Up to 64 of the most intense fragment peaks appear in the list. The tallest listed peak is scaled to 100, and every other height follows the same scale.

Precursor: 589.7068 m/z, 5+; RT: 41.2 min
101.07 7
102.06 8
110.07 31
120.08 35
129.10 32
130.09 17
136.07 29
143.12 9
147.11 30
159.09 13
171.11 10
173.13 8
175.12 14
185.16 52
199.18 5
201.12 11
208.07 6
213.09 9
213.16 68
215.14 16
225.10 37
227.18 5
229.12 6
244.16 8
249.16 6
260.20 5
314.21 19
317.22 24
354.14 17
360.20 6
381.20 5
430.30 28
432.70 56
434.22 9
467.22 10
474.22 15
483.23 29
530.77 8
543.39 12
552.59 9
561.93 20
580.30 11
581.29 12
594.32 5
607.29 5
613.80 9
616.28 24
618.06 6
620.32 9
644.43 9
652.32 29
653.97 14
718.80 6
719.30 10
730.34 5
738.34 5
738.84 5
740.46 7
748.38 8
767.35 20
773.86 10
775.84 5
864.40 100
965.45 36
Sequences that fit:
* SHELPC[+57.0215]GHTQTVQAHYILNGGTLLGLK 99%
Modifications: carbamidomethylation on C6 | Elemental formula: C129H206N38O39S | Calculated mass: 2943.5025 Da | Error: -1.7 ppm | Matched intensity: 36% | Bonds covered: 14 of 26 | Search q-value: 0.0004 | Species: Homo sapiens | Observed mass: 2943.498 Da
Ion assignments: 147.11 y1; 260.20 y2; 317.22 y3; 430.30 y4; 543.39 y5; 644.43 y6; 225.10 b2; 354.14 b3; 467.22 b4; 738.34 b13++; 773.86 b14++; 561.93 b15+++; 616.28 b16+++; 653.97 b17+++; 129.10 y1-H2O; 130.09 y1-NH3; 314.21 y6-NH3++; 740.46 y8-H2O; 101.07 Imm-Q; 102.06 Imm-E; 110.07 Imm-H; 136.07 Imm-Y; 738.84 b13++ 13C

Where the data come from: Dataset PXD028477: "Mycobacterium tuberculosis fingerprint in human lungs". The study's record names Homo sapiens and Mycobacterium tuberculosis H37Rv. Sample conditions: material: exhaled breath condensate; extract: total protein, trypsin digest. Enzyme: trypsin. The experiment used Q Exactive HF-X as its mass spectrometer.